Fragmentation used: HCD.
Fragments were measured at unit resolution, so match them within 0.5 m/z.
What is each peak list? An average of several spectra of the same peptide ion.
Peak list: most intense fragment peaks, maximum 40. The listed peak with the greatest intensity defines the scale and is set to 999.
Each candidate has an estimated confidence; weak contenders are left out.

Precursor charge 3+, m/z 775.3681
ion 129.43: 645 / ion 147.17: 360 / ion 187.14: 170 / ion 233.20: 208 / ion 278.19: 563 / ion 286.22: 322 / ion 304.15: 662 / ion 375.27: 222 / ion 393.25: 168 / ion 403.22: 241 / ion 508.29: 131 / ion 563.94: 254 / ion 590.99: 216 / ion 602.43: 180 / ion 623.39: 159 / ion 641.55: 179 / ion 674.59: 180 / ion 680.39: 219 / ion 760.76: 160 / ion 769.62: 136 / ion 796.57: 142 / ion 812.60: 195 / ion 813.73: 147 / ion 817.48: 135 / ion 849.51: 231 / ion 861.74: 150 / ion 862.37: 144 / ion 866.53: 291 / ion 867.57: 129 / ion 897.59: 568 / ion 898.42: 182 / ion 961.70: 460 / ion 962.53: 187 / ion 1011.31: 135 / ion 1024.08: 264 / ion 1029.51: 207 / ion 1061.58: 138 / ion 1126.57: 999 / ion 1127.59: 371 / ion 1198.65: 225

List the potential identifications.
TSDVKAVC[+57.0215]LSHPYSVTADDMK
Estimated probability: 0.99

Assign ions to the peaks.
147.17 y1 | 278.19 y2 | 393.25 y3 | 508.29 y4 | 680.39 y6 | 866.53 y8 | 1029.51 y9 | 1126.57 y10 | 563.94 y10++ | 812.60 y14++ | 862.37 y15++ | 897.59 y16++ | 961.70 y17++ | 641.55 y17+++ | 1011.31 y18++ | 674.59 y18+++ | 304.15 b3 | 403.22 b4 | 602.43 b6 | 1061.58 b10 | 1198.65 b11 | 1024.08 b19++ | 849.51 y8-NH3 | 623.39 y11-H2O++ | 286.22 b3-H2O | 590.99 b11-H2O++ | 375.27 y3-H2O or a4 | 769.62 parent-H2O+++ | 867.57 y8 13C | 1127.59 y10 13C

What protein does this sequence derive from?
Endo-1,3;1,4-beta-D-glucanase (Q9ZT66), residues 164 to 184.

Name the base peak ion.
It is y10 at m/z 1126.57: the last 10 residues (PYSVTADDMK), charge 1+.

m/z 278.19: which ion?
For m/z 278.19, the assignment is y2: the last 2 residues (MK), charge 1+.

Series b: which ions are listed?
b3, b4, b6, b10, b11 and b19.